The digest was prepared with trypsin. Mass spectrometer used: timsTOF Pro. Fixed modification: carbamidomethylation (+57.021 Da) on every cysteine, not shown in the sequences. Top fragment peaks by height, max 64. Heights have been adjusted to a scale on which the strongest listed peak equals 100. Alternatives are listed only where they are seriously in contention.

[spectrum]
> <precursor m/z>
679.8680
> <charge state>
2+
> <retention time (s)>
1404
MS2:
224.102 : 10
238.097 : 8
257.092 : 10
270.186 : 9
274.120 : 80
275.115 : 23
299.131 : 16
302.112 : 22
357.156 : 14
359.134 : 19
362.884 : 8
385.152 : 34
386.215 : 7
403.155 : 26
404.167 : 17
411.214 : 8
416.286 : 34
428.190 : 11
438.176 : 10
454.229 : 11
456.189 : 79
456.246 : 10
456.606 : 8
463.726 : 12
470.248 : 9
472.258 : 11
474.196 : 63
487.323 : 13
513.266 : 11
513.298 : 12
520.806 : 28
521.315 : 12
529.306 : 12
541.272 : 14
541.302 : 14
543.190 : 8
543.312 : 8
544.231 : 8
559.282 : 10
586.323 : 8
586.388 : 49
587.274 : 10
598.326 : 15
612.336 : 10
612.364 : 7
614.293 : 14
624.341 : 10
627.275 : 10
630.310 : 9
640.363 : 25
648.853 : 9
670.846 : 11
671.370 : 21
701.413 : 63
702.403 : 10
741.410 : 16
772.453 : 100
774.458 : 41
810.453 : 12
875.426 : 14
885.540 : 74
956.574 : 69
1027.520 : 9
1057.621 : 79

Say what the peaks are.
y4	416.286
y5 +A	487.323
y6 +V	586.388
y7 +D	701.413
y8 +A	772.453
y9 +L	885.540
y10 +A	956.574
y11 +T	1057.621
y11++	529.306
b2 +DW	302.112
b3 +T	403.155
b4 +A	474.196
b5 +L	587.274
y11-NH3++	520.806
b3-H2O	385.152
b4-H2O	456.189
a2	274.120
a5	559.282

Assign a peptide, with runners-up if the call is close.
DWTALADVAVIGK, probability 0.99